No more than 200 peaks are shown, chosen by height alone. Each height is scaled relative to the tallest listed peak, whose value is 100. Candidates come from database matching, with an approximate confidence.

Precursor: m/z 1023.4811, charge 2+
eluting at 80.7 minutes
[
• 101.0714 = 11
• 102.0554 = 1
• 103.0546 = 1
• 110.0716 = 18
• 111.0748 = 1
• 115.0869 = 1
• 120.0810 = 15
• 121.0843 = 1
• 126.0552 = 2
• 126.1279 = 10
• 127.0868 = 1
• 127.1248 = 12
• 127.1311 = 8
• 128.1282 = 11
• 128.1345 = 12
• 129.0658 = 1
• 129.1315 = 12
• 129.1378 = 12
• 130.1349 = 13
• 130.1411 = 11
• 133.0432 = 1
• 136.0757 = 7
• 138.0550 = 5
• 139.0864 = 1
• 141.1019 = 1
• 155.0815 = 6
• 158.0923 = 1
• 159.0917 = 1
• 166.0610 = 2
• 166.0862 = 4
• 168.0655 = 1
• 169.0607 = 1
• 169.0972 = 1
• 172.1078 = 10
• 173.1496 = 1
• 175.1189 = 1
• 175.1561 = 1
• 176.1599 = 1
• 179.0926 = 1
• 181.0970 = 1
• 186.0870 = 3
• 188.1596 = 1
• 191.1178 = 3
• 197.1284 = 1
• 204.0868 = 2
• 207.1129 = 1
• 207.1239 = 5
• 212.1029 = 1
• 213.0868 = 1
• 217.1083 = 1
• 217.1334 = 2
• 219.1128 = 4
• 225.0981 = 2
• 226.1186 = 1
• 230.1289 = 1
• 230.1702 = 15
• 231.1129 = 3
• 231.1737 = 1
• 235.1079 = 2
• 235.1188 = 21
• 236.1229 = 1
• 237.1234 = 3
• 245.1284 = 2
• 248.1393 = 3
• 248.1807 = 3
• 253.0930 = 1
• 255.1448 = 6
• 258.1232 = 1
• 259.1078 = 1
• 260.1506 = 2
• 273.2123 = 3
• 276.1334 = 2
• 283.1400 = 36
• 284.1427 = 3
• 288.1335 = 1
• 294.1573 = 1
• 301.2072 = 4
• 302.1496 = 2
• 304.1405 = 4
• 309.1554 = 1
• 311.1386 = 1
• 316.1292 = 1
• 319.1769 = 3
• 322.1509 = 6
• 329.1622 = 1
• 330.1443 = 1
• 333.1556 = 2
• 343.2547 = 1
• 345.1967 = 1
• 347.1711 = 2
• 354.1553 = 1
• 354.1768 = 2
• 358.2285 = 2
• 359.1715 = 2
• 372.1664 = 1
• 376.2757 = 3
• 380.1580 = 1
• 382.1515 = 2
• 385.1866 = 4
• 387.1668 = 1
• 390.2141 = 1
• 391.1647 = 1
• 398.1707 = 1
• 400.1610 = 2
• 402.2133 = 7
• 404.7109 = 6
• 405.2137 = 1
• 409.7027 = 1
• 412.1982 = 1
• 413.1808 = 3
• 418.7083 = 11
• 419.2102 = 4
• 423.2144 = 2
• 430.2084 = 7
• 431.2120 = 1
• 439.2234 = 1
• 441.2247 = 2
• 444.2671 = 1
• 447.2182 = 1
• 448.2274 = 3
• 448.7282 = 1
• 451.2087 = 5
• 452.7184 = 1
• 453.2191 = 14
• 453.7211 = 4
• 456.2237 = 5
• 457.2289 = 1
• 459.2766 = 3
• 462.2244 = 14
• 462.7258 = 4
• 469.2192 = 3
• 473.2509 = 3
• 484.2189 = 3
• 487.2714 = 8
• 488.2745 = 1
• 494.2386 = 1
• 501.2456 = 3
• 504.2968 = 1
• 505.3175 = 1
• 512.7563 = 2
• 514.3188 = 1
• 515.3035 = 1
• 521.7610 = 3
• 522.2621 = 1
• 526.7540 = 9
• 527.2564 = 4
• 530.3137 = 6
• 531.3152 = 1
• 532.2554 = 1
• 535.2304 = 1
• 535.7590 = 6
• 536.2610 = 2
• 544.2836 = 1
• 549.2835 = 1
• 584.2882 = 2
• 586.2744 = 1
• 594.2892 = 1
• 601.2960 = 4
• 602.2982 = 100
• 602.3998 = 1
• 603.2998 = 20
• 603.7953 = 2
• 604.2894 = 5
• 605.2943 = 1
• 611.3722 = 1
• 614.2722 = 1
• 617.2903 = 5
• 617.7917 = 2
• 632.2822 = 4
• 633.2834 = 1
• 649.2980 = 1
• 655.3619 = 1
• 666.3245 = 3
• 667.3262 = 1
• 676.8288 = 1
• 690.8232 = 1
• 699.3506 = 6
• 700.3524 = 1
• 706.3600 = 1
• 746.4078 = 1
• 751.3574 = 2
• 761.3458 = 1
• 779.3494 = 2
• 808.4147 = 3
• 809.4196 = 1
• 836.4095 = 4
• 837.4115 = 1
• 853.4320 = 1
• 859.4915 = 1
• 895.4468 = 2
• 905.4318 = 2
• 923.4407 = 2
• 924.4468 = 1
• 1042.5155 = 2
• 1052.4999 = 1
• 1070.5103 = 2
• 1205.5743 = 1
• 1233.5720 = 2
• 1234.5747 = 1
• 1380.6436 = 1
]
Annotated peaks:
- 166.0862: y1 +F
- 237.1234: y2 +A
- 666.3245: y6
- 301.2072: b1 +(tmt)-A
- 358.2285: b2 +G
- 487.2714: b3 +E
- 602.2982: b4 +D
- 699.3506: b5 +P
- 836.4095: b6 +H
- 923.4407: b7 +S
- 1070.5103: b8 +F
- 535.7590: b8^2
- 1233.5720: b9 +Y
- 617.2903: b9^2
- 1380.6436: b10 +F
- 690.8232: b10^2
- 905.4318: b14^2
- 219.1128: y2-H2O
- 494.2386: y4-H2O
- 649.2980: y6-NH3
- 584.2882: b4-H2O
- 1052.4999: b8-H2O
- 526.7540: b8-H2O^2
- 273.2123: a1
- 459.2766: a3
- 808.4147: a6
- 895.4468: a7
- 1042.5155: a8
- 1205.5743: a9
- 283.1400: int. PGQ
- 302.1496: int. FPG
- 304.1405: int. PHS-H2O
- 322.1509: int. PHS
- 333.1556: int. GQF
- 347.1711: int. QFA
- 354.1553: int. HSF-H2O
- 372.1664: int. HSF
- 380.1580: int. SFY-H2O
- 398.1707: int. SFY
- 430.2084: int. FPGQ
- 469.2192: int. PHSF
- 501.2456: int. PGQFA
- 535.2304: int. HSFY
- 632.2822: int. PHSFY
- 779.3494: int. PHSFYF
- 101.0714: immonium Q
- 102.0554: immonium E
- 110.0716: immonium H
- 120.0810: immonium F
- 136.0757: immonium Y
- 230.1702: intact tag
- 126.1279: reporter
- 127.1248: reporter
- 127.1311: reporter
- 128.1282: reporter
- 128.1345: reporter
- 129.1315: reporter
- 129.1378: reporter
- 130.1349: reporter
- 130.1411: reporter
- 111.0748: immonium H isotope
- 121.0843: immonium F isotope
- 231.1737: intact tag isotope
- 284.1427: int. PGQ isotope
- 431.2120: int. FPGQ isotope
- 488.2745: b3 isotope
- 527.2564: b8-H2O^2 isotope
- 536.2610: b8^2 isotope
- 603.2998: b4 isotope
- 617.7917: b9^2 isotope
- 633.2834: int. PHSFY isotope
- 667.3262: y6 isotope
- 700.3524: b5 isotope
- 809.4196: a6 isotope
- 837.4115: b6 isotope
- 924.4468: b7 isotope
- 1234.5747: b9 isotope
Top candidate: (tmt)-AGEDPHSFYFPGQFAF
Confidence in the match: 99%
Lower-ranked matches: none close
PTMs: a TMT 6/10/11-plex tag on the N-terminus
Theoretical neutral mass: 2044.9522 Da
Mass error: -2.2 ppm
Intensity explained: 62%
Bonds covered: 12 of 15
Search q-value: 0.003
Protein's organism: Homo sapiens
Neutral mass: 2044.948 Da
Cleavage: one end was not made by the enzyme

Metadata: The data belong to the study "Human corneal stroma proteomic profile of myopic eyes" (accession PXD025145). Derived from Homo sapiens. Sample details: run type: fraction series; material: corneal stroma tissue (surgical lenticule); clinical group: myopia; tmt channels: low myopia (3 pools) and high myopia (3 pools); fraction: fraction 8. Cleavage enzyme: trypsin. The measurements used Q Exactive as the mass spectrometer and HCD for fragmentation.